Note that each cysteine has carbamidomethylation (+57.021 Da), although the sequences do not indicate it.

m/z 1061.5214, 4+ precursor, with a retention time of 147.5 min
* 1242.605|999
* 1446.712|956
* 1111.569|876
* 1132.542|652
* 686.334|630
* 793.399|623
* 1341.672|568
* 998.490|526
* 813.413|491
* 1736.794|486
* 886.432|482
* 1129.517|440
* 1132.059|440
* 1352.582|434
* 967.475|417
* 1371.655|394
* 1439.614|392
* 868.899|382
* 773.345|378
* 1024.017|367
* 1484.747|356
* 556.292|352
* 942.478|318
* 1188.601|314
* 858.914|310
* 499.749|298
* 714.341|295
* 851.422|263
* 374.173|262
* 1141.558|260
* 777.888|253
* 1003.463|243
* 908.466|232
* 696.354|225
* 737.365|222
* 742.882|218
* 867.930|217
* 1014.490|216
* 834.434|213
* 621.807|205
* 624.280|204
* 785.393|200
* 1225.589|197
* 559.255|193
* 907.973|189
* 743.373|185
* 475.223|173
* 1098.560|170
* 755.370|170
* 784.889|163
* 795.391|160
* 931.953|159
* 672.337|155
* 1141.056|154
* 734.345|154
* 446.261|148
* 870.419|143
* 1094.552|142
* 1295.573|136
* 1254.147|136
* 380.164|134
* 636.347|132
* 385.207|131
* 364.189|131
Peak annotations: no assignments
Suggested sequence: none found
Precursor neutral mass: 4242.056 Da

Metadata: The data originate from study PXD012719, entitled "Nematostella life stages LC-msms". Material from Nematostella vectensis was analysed. Proteolysis was carried out with trypsin. Instrument: Q Exactive; fragmentation: HCD.